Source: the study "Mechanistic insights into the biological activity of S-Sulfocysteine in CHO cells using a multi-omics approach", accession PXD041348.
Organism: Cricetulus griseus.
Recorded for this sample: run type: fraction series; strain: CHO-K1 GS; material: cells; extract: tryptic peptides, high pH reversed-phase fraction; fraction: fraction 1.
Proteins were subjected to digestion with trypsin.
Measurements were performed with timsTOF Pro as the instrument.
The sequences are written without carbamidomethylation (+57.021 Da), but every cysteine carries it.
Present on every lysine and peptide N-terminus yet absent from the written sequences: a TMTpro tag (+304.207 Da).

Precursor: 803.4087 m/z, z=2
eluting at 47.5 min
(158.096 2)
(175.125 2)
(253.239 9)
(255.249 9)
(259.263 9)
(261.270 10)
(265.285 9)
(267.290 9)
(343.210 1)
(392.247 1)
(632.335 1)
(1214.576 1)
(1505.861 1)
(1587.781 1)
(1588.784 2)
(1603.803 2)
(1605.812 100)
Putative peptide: SPGQQGDESIAGR
Posterior probability: 0.60
Not ruled out: nothing close
Labelled peaks: 632.335 y6 | 1214.576 y12 | 392.247 b1 | 1605.812 precursor